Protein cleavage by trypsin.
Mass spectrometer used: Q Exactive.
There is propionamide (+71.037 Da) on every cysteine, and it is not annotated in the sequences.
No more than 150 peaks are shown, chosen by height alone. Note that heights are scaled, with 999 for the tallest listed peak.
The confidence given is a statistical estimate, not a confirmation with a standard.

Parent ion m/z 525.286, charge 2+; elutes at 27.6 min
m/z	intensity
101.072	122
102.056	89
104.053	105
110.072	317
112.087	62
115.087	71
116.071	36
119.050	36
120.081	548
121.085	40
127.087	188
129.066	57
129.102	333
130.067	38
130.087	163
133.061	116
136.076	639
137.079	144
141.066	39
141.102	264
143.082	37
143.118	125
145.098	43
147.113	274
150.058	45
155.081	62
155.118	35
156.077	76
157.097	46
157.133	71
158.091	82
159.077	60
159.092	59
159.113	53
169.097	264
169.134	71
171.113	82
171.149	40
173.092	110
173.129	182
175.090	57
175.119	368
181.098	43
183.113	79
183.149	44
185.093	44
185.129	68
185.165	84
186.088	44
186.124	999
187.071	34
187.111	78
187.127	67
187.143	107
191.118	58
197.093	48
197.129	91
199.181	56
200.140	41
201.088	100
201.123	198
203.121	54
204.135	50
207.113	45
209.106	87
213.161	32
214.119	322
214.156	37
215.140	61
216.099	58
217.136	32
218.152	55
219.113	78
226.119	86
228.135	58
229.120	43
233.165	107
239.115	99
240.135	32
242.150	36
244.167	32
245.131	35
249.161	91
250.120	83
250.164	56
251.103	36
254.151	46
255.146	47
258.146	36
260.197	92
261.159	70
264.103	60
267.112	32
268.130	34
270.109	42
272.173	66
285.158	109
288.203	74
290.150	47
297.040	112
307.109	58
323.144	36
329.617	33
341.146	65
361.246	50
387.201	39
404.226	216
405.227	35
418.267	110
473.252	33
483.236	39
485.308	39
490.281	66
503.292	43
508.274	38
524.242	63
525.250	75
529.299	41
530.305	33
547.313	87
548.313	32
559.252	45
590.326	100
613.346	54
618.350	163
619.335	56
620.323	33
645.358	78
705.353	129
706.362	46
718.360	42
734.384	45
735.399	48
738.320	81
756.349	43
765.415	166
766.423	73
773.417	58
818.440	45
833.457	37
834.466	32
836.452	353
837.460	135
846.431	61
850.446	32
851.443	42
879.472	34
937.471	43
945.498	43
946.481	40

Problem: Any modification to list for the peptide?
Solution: Nope.

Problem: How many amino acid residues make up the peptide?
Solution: Length: 10 residues.

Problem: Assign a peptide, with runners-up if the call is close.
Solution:
* NVAFAEGTLK (prob. 99%)

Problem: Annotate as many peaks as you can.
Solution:
ion	m/z
a(2)+	186.124
imm(F)	120.081
y(8)+	836.452
y(1)-H2O+	129.102
b(2)+	214.119
y(1)+	147.113
y(7)+	765.415
y(1)-NH3+	130.087
y(6)+	618.350
y(8)+ iso1	837.460
y(4)+	418.267
b(3)+	285.158
y(2)+	260.197
imm(E)	102.056
y(5)+	547.313
y(7)+ iso1	766.423
a(2)+ iso1	187.127
y(3)+	361.246
b(2)-NH3+	197.093
int. AFA	290.150
y(8)-H2O+	818.440
y(5)-H2O+	529.299
imm(F) iso1	121.085
b(3)-NH3+	268.130
y(5)+ iso1	548.313

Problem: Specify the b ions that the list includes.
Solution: b2 and b3.

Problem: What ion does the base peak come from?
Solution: The peak at m/z 186.124 is assigned to a(2)+, which represents the first 2 residues (NV), charge 1+, minus CO.

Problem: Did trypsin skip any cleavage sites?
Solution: None.

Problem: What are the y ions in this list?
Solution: y1, y2, y3, y4, y5, y6, y7 and y8.